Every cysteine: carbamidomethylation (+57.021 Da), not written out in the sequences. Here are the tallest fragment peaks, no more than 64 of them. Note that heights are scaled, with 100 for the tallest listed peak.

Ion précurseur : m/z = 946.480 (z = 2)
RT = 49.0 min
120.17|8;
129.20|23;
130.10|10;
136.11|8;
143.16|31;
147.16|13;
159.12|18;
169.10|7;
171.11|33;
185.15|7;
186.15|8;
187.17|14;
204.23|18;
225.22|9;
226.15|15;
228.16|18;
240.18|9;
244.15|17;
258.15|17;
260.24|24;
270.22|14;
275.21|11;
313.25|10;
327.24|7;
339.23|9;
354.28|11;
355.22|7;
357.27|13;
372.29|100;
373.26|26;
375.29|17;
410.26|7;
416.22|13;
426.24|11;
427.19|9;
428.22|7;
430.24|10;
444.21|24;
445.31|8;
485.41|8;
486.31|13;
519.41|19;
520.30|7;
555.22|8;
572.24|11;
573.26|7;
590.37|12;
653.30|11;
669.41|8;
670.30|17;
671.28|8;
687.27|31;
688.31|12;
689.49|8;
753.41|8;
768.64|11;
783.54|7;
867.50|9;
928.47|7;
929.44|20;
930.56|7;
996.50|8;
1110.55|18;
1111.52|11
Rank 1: VAVSPTNLNENYAFPAGK (confidence 0.99)
Modified residues: none
Calculated mass: 1890.9476 Da
Intensity explained: 51%
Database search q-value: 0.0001
Protein match: Uncharacterized protein (A0A913YHD2)
Neutral mass: 1890.945 Da
Stretches of unproven order: V1-A2, P5-T6
Identified fragments:
m/z 120.17: immonium F
m/z 136.11: immonium Y
m/z 143.16: a2+
m/z 147.16: y1+
m/z 171.11: b2+
m/z 186.15: y2-H2O+
m/z 187.17: y2-NH3+
m/z 204.23: y2+
m/z 258.15: y3-NH3+
m/z 270.22: b3+
m/z 275.21: y3+
m/z 339.23: b4-H2O+
m/z 354.28: y4-H2O+
m/z 357.27: b4+
m/z 372.29: y4+
m/z 373.26: y4+ 13C
m/z 426.24: a5+
m/z 519.41: y5+
m/z 520.30: y5+ 13C
m/z 555.22: b6+
m/z 590.37: y6+
m/z 669.41: b7+
m/z 753.41: y7+
m/z 768.64: y14++
m/z 867.50: y8+
m/z 996.50: y9+
m/z 1110.55: y10+
m/z 1111.52: y10+ 13C

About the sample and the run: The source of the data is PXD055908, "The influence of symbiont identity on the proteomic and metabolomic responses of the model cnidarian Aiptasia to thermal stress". This one is from Exaiptasia diaphana. The sample: material: host tissue fraction (symbionts removed). The peptides result from digestion with trypsin. Spectra from Orbitrap Fusion Lumos, fragmentation method HCD. Fragment masses are of low resolution, good to about 0.5 m/z.